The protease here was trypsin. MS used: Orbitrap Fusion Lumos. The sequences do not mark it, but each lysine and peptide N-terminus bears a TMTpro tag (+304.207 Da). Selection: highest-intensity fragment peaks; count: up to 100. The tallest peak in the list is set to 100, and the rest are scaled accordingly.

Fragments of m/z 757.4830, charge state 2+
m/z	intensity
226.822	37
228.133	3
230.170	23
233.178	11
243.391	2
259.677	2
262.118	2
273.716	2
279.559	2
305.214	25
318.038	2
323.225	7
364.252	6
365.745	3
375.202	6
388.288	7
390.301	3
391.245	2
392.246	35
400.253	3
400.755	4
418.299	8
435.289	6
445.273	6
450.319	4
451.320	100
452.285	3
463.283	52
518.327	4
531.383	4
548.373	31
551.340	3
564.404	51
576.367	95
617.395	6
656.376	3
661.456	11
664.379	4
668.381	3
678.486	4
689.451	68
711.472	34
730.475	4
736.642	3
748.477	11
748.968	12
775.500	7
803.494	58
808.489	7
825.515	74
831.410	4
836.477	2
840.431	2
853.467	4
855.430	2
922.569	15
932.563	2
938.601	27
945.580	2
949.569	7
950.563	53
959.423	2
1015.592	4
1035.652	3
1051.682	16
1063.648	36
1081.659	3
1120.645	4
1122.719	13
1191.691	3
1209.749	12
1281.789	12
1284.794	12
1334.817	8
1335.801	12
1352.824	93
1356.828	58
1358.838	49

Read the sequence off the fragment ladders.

The precursor, m/z 757.4830 with charge state 2+, has neutral mass 1512.951 Da.

The y-ion series, read from the C-terminus, with a start of 19.018 (water plus a proton):
y1 451.320: +432.302 = K(+304.21)
y2 564.404: +113.084 = L/I
y3 711.472: +147.068 = F
y4 825.515: +114.043 = N
y5 938.601: +113.086 = L/I
y6 1051.682: +113.081 = L/I
y7 1122.719: +71.037 = A
Subtracting the last y ion from MH+: 391.24 = S with the terminal +304.21

b series (read from the N-terminus; start 1.007, a proton):
b1 392.246: +391.239 = S with the terminal +304.21
b2 463.283: +71.037 = A
b3 576.367: +113.084 = L/I
b4 689.451: +113.084 = L/I
b5 803.494: +114.043 = N
b6 950.563: +147.069 = F
b7 1063.648: +113.085 = L/I
Between the last b ion and the whole peptide (MH+ - H2O): 432.30 = K(+304.21)

The matching sequence is SALINFLK, which has a calculated mass of 1512.952 Da. Telling L from I takes more than these masses.

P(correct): 99%
Annotation:
y_1 451.320
b_3 576.367
y_4 825.515
b_4 689.451
b_5 803.494
b_6 950.563
b_2 463.283
y_2 564.404
b_7 1063.648
b_1 392.246
y_3 711.472
a_3 548.373
y_5 938.601
cleaved tag 305.214
y_6 1051.682
a_6 922.569
y_7 1122.719
p-NH3 2+ 748.968
a_4 661.456
p-H2O 2+ 748.477
a_5 775.500
y_4-NH3 808.489
internal INF 375.202
a_1 364.252
b_2-H2O 445.273
a_2 435.289
a_7 1035.652
internal IN 228.133
internal NF 262.118